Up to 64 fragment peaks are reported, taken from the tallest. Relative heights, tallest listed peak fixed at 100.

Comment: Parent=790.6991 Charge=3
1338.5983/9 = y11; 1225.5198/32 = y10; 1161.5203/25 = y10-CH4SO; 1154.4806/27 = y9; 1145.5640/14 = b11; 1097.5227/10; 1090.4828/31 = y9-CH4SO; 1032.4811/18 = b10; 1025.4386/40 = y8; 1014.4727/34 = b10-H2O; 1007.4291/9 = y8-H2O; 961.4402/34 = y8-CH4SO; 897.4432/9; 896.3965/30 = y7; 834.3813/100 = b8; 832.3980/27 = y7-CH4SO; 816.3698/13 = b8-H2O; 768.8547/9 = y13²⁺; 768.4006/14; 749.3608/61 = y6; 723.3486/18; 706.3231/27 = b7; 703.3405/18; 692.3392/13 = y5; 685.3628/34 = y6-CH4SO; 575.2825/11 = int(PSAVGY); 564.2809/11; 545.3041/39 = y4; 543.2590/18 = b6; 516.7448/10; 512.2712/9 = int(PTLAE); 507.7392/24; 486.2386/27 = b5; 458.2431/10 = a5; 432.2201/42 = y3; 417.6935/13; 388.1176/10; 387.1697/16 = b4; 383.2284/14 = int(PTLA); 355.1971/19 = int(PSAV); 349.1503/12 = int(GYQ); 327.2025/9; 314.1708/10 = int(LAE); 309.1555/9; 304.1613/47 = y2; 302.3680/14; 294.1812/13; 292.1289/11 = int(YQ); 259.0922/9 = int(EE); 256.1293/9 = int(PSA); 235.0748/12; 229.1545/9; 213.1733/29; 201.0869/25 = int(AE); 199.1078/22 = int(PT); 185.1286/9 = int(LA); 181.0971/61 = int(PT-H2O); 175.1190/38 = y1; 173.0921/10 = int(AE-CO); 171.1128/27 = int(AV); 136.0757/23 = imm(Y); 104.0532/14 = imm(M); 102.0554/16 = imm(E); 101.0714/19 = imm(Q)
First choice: MPSAVGYQPTLAEEM[+15.9949]GM[+15.9949]LQER
Match probability: 0.98
Runners-up: none close
Mods: oxidation on M15 and oxidation on M17; Chemical formula: C99H160N26O35S3; Calculated mass: 2369.0702 Da; Mass error: +2.2 ppm; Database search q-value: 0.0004; Protein match: ATP synthase subunit beta (atpD, Q5ZRA1); Location: 260-280; Taxon: Legionella pneumophila

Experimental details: Sample origin: Legionella pneumophila. Proteins were digested with trypsin. Spectra were recorded on Q Exactive using HCD fragmentation.